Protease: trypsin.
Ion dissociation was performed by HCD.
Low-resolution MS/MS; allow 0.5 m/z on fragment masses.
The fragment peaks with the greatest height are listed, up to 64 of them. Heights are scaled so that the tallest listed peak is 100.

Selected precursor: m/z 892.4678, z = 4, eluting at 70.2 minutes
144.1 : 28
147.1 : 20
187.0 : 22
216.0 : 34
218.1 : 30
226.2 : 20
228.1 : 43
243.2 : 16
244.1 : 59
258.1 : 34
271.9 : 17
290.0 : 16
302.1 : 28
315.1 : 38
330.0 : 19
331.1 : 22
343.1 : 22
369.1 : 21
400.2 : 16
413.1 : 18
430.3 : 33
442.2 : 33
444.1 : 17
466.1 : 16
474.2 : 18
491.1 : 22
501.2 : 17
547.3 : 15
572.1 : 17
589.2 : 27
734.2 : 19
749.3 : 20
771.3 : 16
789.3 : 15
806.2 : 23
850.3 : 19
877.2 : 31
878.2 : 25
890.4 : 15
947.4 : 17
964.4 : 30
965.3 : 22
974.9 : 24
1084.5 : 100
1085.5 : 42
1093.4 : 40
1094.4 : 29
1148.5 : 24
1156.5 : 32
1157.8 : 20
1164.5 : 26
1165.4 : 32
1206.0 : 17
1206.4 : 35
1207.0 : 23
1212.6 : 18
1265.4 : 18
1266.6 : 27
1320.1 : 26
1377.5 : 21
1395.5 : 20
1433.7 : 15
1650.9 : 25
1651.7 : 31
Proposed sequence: NEADAVTLDGGLVYEAGLKPNNLKPVVAEFHGTK
Estimated confidence: high, 99%
Mods: none
Monoisotopic mass: 3565.8417 Da
Mass error: +0.1 ppm
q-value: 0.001
Measured neutral mass: 3565.842 Da
Termini: one end was not made by the enzyme
Order not fixed by the main ion series: N1-E2, V6-T7, G10-L12, V13-A16, G17-K19, P20-L23, P25-V27, A28-E29, H31-T33
What each peak is:
ion	m/z
y1+	147.1
a2+	216.0
b2+	244.1
b3+	315.1
b4-NH3+	413.1
b4+	430.3
y4+	442.2
b5+	501.2
y5+	589.2
y7+	789.3
y18++	974.9
y10+	1084.5
y10+ M+1	1085.5
b12+	1156.5
y22++	1206.4
y11+	1212.6
y25++	1320.1
y26++	1377.5
y27++	1433.7
y15+	1650.9